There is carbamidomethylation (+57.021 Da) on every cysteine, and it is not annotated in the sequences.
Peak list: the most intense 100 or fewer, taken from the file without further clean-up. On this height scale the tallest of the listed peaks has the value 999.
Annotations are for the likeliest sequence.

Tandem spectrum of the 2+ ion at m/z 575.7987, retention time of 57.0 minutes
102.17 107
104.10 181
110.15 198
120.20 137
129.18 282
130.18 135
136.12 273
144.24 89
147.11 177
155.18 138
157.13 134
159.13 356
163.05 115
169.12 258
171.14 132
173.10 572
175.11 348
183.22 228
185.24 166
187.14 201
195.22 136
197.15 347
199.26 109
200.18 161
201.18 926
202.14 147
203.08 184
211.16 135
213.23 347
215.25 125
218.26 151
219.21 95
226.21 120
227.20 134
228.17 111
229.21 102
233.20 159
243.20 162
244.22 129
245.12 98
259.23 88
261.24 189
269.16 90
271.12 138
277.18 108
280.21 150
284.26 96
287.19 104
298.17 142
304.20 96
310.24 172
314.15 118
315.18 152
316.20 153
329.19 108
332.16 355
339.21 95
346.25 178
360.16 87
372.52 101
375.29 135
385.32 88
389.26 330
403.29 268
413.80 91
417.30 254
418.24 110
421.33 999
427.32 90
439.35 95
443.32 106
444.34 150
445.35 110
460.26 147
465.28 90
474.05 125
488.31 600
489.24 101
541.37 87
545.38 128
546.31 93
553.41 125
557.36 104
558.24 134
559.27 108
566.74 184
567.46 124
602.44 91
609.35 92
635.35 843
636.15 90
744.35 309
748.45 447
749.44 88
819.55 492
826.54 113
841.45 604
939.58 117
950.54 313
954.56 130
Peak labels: 147.11 y1 | 218.26 y2 | 346.25 y3 | 417.30 y4 | 488.31 y5 | 635.35 y6 | 748.45 y7 | 819.55 y8 | 950.54 y9 | 201.18 b2 | 332.16 b3 | 403.29 b4 | 200.18 y2-H2O | 329.19 y3-NH3 | 314.15 b3-H2O | 173.10 a2 | 304.20 a3 | 566.74 precursor-H2O++ | 104.10 M immonium | 120.20 F immonium | 489.24 y5 13C | 749.44 y7 13C
Proposed peptide: AEMALFAAQAK (99%)
Theoretical neutral mass: 1149.5852 Da
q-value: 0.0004

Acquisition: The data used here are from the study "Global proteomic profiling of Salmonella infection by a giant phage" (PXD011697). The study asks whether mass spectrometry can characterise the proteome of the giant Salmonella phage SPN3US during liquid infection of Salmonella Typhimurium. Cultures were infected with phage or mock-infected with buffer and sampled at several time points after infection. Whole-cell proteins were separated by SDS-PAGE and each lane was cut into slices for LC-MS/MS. Experimental condition: organism: Salmonella enterica serovar Typhimurium; material: cells; medium: M9CA medium with glucose. Enzymatic digestion was performed using trypsin. Measurements were performed with Orbitrap Fusion Lumos as the instrument. Expect fragment mass errors of up to 0.5 m/z.